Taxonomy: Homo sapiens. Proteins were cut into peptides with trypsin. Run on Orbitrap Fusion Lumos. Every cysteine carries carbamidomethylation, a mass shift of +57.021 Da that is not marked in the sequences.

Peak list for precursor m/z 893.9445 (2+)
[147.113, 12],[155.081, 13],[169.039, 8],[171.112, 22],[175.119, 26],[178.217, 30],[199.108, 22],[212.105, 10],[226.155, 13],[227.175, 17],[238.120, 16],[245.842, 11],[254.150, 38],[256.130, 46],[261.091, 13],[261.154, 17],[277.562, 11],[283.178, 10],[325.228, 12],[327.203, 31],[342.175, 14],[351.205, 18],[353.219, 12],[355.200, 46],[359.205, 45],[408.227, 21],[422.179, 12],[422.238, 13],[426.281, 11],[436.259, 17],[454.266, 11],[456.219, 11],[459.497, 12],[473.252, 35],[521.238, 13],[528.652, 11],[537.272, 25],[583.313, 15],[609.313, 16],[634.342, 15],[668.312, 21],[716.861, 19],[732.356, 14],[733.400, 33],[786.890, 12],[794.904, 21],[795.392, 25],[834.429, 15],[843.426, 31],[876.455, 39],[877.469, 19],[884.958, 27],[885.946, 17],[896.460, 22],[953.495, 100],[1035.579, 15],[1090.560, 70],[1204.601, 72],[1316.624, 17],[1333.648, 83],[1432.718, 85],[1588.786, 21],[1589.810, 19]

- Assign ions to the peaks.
    175.12 y1 +R
  359.21 y3 +PS
  473.25 y4 +N
  733.40 y6 +FL
  896.46 y7 +Y
  953.50 y8 +G
  1090.56 y9 +H
  1204.60 y10 +N
  1333.65 y11 +E
  1432.72 y12 +V
  716.86 y12++
  1588.79 y14 +GV
  794.90 y14++
  843.43 y15++ +P
  199.11 b2 +TP
  256.13 b3 +G
  355.20 b4 +V
  454.27 b5 +V
  583.31 b6 +E
  342.18 y3-NH3
  456.22 y4-NH3
  537.27 y9-NH3++
  1316.62 y11-NH3
  834.43 y15-H2O++
  238.12 b3-H2O
  436.26 b5-H2O
  171.11 a2
  327.20 a4
  884.96 precursor-H2O++
  155.08 int(PG)
  212.11 int(NP)
  254.15 int(PGV)
  353.22 int(PGVV)

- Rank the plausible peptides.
  TPGVVENHGYFLNPSR, 99%

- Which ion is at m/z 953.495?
  The signal at m/z 953.495 is annotated y8: the last 8 residues (GYFLNPSR), charge 1+.

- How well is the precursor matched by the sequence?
  The deviation from the calculated m/z of 893.9472 is -3.0 ppm.

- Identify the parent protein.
  Ubiquitin conjugation factor E4 A (UBE4A, Q14139), residues 342 to 357.